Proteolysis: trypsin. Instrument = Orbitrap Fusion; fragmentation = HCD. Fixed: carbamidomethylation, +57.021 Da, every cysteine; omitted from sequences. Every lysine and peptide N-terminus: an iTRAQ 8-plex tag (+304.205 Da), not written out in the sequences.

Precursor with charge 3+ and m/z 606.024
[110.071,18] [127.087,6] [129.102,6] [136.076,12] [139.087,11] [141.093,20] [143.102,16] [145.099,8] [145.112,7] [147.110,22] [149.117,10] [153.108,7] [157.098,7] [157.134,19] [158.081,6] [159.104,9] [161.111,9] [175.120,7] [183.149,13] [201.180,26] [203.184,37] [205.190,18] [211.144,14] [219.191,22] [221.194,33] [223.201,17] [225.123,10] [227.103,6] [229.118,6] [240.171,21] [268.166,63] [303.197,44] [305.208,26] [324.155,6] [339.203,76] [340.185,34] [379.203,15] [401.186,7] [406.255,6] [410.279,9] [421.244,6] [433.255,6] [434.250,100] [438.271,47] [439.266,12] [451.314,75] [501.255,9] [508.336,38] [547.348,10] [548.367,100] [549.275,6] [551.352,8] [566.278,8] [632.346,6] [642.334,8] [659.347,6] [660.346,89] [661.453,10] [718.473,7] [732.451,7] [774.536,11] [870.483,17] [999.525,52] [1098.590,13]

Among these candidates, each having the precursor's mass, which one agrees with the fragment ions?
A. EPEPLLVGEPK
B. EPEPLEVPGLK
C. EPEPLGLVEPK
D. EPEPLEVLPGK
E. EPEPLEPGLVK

Select D (EPEPLEVLPGK). Matched fragment ions of the b and y series: 5 for A, 7 for B, 5 for C, 9 for D and 5 for E.

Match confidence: 0.99
Interpreted peaks:
268.166 → internal LPG
303.197 → y3^2+
305.208 → tag ion
324.155 → internal PEP
340.185 → internal EPL
406.255 → a1
434.250 → b1
451.314 → y1
508.336 → y2
566.278 → internal PEPLE
632.346 → a3
642.334 → b3-18
660.346 → b3
718.473 → y4
870.483 → b5
999.525 → b6
1098.590 → b7